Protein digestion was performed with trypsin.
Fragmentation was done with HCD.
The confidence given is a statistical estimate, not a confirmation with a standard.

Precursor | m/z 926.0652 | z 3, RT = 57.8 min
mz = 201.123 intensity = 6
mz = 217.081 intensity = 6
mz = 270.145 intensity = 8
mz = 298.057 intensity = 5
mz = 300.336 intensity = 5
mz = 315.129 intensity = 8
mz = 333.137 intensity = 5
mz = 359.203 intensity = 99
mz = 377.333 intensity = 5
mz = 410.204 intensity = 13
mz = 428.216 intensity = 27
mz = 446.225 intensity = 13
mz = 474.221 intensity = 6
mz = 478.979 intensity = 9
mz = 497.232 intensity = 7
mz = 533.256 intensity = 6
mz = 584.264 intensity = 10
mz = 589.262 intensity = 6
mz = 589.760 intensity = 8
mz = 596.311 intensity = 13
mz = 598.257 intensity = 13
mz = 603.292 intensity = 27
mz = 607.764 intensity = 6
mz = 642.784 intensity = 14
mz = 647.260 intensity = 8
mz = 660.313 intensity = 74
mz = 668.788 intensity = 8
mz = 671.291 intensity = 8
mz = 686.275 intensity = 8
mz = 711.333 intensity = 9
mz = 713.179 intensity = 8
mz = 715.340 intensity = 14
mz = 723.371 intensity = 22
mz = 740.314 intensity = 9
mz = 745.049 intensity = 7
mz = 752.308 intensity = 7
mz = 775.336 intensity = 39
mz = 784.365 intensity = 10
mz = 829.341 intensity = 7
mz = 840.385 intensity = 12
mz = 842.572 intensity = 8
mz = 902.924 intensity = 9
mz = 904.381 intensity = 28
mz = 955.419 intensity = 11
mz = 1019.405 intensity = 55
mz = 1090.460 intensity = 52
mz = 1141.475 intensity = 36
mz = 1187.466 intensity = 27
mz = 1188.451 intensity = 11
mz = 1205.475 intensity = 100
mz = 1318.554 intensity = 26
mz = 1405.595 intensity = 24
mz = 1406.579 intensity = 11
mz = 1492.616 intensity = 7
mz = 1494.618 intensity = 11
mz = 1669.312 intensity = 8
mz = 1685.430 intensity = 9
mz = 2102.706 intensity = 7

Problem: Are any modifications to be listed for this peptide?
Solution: Yes, the peptide is modified: oxidation on M26.

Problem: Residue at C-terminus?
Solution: That is arginine (R).

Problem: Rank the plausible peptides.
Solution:
1. ASSSLSSSSSSSSAASSLDADEDGPM(+15.99)PSR (0.99)

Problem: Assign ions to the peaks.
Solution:
  201.123 int SL
  315.129 b4-H2O
  333.137 b4
  359.203 y3
  428.216 b5-H2O
  446.225 b5
  533.256 b6
  596.311 y6-CH4SO
  603.292 y5
  660.313 y6
  775.336 y7
  840.385 y8-CH4SO
  904.381 y8
  1019.405 y9
  1090.460 y10
  1141.475 y11-CH4SO
  1187.466 y11-H2O
  1188.451 y11-NH3
  1205.475 y11
  1318.554 y12
  1405.595 y13
  1492.616 y14

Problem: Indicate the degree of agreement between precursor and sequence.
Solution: Theory gives m/z 926.0614; the error is then +4.1 ppm.

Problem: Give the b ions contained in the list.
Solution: b4, b5 and b6.

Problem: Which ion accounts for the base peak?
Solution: For m/z 1205.475, the assignment is y11: the last 11 residues (DADEDGPMPSR), charge 1+.

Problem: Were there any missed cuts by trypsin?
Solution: Zero.